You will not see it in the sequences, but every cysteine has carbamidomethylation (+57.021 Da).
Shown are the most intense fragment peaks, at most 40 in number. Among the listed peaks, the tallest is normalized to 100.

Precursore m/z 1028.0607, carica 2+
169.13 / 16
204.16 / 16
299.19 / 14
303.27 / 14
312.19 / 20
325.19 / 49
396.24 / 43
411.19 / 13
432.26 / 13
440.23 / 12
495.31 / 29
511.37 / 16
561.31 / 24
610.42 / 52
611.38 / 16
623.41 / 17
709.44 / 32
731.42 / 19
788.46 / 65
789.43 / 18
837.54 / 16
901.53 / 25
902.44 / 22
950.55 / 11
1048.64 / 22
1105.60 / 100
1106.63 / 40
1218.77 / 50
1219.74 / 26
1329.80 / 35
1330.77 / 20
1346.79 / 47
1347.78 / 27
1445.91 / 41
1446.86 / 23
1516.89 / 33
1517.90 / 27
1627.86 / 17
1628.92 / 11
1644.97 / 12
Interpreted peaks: y2 +GK = 204.16; y3 +V = 303.27; y4 +E = 432.26; y5 +E = 561.31; y7 +GI = 731.42; y8 +G = 788.46; y9 +I = 901.53; y10 +F = 1048.64; y11 +G = 1105.60; y12 +L = 1218.77; y13 +Q = 1346.79; y14 +V = 1445.91; y15 +A = 1516.89; y16 +Q = 1644.97; b3 +VDP = 312.19; b4 +V = 411.19; b6 +QA = 610.42; b7 +V = 709.44; b8 +Q = 837.54; b9 +L = 950.55; y16-NH3 = 1627.86; a5 = 511.37; b6 13C = 611.38; y8 13C = 789.43; y11 13C = 1106.63; y12 13C = 1219.74; y13 13C = 1347.78; y14 13C = 1446.86; y15 13C = 1517.90; y16-NH3 13C = 1628.92
Candidate: VDPVQAVQLGFIGGIEEVGK
Confidence in the match: 0.99
Chemical formula: C93H151N23O29 | Calculated monoisotopic mass: 2054.1048 Da | Precursor mass error: +1.0 ppm | Bond coverage: 15 of 19 | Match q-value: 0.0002 | Neutral mass: 2054.107 Da | Order taken from the database: V1-P3, G14-I15, G19-K20

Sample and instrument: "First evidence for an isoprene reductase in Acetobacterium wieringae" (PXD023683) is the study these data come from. Sample details: organism: enrichment culture (Acetobacterium wieringae and Comamonas sp.); material: cells; medium: H2/bicarbonate minimal medium; treatment: isoprene; time: 10 days. Digest: trypsin. MS2 spectra: HCD, acquired on Orbitrap Fusion Lumos. Fragment m/z values are accurate only to about 0.5.